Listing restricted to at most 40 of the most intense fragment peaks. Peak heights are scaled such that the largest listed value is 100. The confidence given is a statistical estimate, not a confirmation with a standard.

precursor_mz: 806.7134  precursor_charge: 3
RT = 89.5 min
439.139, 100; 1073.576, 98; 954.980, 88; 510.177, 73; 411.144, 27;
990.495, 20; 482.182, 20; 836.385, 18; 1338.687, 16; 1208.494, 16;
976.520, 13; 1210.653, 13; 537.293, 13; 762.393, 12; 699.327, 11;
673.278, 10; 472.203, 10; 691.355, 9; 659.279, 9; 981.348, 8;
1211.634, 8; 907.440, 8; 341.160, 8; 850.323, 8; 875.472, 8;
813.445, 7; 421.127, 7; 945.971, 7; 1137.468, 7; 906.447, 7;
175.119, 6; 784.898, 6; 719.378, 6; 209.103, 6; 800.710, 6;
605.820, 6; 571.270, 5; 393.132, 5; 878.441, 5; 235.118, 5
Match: C(pyrocam)GTHAPGWMVGAHPTLAQGMVTR [70%] or other [30%]
Observed mass: 2417.118 Da
Identified fragments:
- 175.12: y1+
- 209.10: internal HA
- 235.12: internal HP
- 341.16: internal PGW
- 411.14: a4+
- 421.13: b4-H2O+
- 439.14: b4+
- 472.20: internal PGWM
- 482.18: b9-H2O++
- 510.18: b5+
- 537.29: y10++
- 571.27: internal PGWMV
- 605.82: y11++
- 673.28: b13++
- 691.36: y6+
- 719.38: y14++
- 762.39: y7+
- 784.90: y15++
- 800.71: precursor-H2O+++
- 850.32: b8+
- 875.47: y8+
- 906.45: y17++
- 945.97: y18-H2O++
- 954.98: y18++
- 976.52: y9+
- 990.50: y19++
- 1073.58: y10+
- 1137.47: b11+
- 1208.49: b12+
- 1210.65: y11+
- 1338.69: y13+

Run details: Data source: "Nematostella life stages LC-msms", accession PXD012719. The sample was prepared from Nematostella vectensis. Digestion: trypsin. Note that the data were acquired on Q Exactive with HCD fragmentation.